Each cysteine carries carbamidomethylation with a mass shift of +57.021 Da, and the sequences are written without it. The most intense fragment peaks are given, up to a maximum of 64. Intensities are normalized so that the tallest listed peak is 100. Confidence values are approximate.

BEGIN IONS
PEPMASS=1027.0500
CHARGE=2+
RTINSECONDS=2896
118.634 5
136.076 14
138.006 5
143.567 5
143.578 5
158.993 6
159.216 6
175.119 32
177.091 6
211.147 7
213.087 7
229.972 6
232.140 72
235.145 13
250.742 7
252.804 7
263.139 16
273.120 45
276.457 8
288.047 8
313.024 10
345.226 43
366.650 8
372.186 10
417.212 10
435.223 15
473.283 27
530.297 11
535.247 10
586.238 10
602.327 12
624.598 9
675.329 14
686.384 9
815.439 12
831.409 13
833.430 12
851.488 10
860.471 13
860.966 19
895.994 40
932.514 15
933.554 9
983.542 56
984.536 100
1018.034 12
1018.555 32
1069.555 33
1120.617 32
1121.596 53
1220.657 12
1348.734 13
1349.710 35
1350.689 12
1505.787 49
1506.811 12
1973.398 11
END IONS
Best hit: YVATLGVEVHPLVFHTN(deam)R
Estimated probability: 0.99
Alternatives: none
Mods: deamidation on N17 | Formula: C95H145N25O26 | Monoisotopic mass: 2052.0793 Da | Precursor error: +3.0 ppm | Explained intensity: 56% | Backbone bonds with an ion: 10 of 17 | Taxon: Homo sapiens | Precursor neutral mass: 2052.085 Da | Residues the ladder does not order: Y1-V2, G6-V7, P11-V13, F14-N17
Assignments:
immonium Y	136.076
y1	175.119
PL internal	211.147
a2	235.145
b2	263.139
y2-17	273.120
b4-18	417.212
b4	435.223
b5-18	530.297
y10-17^2+	602.327
y5	675.329
b7-18	686.384
b8-18	815.439
b8	833.430
y15^2+	860.471
y15^2+ M+1	860.966
y16^2+	895.994
b9	932.514
y8	984.536
prec-18^2+	1018.034
b10	1069.555
y9	1121.596
y10	1220.657
y11	1349.710
y13	1505.787

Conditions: Organism: Homo sapiens. The peptides come from proteins digested with trypsin. Ions fragmented via HCD.